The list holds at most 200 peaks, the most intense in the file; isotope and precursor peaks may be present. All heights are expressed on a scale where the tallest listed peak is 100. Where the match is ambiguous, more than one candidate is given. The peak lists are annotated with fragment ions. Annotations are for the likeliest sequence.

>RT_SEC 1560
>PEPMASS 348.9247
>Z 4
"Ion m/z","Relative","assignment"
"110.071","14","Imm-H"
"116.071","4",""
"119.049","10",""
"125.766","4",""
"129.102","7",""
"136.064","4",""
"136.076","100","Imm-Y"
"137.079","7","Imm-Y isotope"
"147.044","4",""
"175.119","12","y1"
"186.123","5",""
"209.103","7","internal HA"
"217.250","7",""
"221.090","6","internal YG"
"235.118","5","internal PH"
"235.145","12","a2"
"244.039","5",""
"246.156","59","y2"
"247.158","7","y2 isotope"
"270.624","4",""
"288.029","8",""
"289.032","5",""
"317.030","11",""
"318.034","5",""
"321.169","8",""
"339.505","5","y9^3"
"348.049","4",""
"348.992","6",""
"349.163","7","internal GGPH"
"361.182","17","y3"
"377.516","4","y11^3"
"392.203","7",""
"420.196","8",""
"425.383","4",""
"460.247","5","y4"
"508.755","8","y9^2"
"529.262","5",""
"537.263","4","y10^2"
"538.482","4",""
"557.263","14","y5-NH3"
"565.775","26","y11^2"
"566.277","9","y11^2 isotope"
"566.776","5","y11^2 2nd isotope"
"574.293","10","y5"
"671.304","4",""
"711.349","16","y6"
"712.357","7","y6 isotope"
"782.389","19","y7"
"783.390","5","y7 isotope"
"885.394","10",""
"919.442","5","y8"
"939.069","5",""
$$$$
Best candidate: VYGGPHAHNVDAR, probability 0.99
Mods: none
Formula: C60H89N21O18
Calculated mass: 1391.6694 Da
Mass error: +0.2 ppm
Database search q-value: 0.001
Source protein: Dipeptidyl peptidase IV (PBR_2849, D8DT96)
Neutral mass: 1391.670 Da
Peptide ends: one end was not made by the enzyme
Order not shown by the fragments: V1-Y2

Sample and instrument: Sample from Segatella baroniae B14. Sample details: strain: B14; material: cells; medium: M2-B. The protein sample was treated with trypsin for digestion. Tandem mass spectra were obtained on Q Exactive HF by means of HCD fragmentation.